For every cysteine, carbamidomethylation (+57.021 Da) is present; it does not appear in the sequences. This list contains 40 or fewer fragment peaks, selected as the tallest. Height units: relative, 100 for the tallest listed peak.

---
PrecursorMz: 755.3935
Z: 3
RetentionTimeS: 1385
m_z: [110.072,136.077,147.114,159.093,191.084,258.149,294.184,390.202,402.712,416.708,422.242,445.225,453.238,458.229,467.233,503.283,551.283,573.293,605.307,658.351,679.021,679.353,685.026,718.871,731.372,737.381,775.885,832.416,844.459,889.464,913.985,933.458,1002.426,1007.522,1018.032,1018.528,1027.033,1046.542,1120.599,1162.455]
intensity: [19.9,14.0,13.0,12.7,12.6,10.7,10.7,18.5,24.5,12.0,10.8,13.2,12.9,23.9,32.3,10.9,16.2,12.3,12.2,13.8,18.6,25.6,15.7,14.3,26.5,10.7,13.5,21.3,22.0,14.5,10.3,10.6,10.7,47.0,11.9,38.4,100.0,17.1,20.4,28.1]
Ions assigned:
y1 +K	147.114
y3 +FQ	422.242
y4 +E	551.283
y6++ +LD	390.202
y16++	1018.528
y16+++	679.353
y2-NH3	258.149
Imm-Y	136.077
Candidate sequences:
  DLEEVK[Formyl]QKVQPYLDEFQK (outside chance, 20%)
  DLEEVKQK[Formyl]VQPYLDEFQK (outside chance, 15%)
Positional isomers that this scan does not fully resolve.
Precursor neutral mass: 2263.159 Da

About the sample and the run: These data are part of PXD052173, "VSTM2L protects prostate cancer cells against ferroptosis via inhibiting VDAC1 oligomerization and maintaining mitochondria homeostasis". Sample organism: Homo sapiens. Experimental condition: strain: LNCaP; material: cells; health: prostate cancer; genotype: overexpression of 3xFlag-VSTM2L; treatment: anti-Flag pull-down of VSTM2L; extract: anti-Flag immunoprecipitate, gel bands. The enzyme used for digestion was trypsin. Instrument = Q Exactive HF; fragmentation = HCD.